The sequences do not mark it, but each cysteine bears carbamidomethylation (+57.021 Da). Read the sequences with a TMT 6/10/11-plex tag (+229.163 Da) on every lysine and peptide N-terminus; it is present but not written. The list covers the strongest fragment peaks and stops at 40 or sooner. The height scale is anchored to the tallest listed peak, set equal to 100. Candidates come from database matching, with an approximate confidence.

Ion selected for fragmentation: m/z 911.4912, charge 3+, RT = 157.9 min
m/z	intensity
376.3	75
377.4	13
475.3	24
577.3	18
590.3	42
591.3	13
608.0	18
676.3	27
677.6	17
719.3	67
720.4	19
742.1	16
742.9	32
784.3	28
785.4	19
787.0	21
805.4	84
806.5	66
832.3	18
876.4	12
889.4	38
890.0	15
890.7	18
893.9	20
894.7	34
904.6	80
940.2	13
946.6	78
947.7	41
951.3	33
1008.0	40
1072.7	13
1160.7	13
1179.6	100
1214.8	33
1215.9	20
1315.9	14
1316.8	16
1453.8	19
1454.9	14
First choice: EFAVEVPNVTWADVGGLEDVK
Estimated confidence: confident, 99%
Modified residues: only the fixed ones
Calculated mass: 2731.4474 Da
Intensity explained: 65%
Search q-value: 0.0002
Species: Paratrimastix pyriformis
Precursor neutral mass: 2731.452 Da
Order not shown by the fragments: E1-A3, P7-V9, T10-A12, D13-V14
Peak assignments: b5 (805.4); b6 (904.6); y7 (946.6); y1 (376.3); y4 (719.3); y3 (590.3); y7 M+1 (947.7); b17++ (1008.0); y6 (889.4); b9 (1214.8); b16++ (951.3); b4 (676.3); y2 (475.3); b12++ (787.0); b9 M+1 (1215.9); b14++ (893.9); y4 M+1 (720.4); b3 (577.3); y5 (832.3); y3 M+1 (591.3); y1 M+1 (377.4); y9 (1160.7); a6 (876.4)

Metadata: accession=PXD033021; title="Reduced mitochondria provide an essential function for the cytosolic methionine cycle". Sampled organism(s): Paratrimastix pyriformis. Experimental condition: material: cells; tmt channels: differential centrifugation subcellular fractions (LOPIT). The digesting enzyme was trypsin. How were the spectra acquired? On Orbitrap Fusion, using CID. MS2 resolution: low (0.5 m/z tolerance).